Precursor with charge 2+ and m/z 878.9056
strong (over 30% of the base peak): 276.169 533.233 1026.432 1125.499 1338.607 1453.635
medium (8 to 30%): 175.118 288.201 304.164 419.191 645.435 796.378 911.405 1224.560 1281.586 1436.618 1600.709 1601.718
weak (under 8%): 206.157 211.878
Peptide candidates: {"[+57.0215]-VFDGGVVDDESYEIR": "leaning"}
Peak labels: 175.12 (y1), 276.17 (a2), 288.20 (y2), 304.16 (b2), 419.19 (b3), 533.23 (b5), 796.38 (y6), 911.41 (y7), 1026.43 (y8), 1125.50 (y9), 1224.56 (y10), 1281.59 (y11), 1338.61 (y12), 1436.62 (y13-NH3), 1453.64 (y13), 1600.71 (y14), 1601.72 (y14 isotope)

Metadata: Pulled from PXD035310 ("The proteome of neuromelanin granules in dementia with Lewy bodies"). Species of origin: Homo sapiens. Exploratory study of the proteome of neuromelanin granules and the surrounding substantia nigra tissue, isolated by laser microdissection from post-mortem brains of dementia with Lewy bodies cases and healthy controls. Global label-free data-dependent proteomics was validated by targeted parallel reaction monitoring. The proteins had been digested by trypsin. Peptides were fragmented with HCD and the spectra were recorded on Orbitrap Fusion Lumos.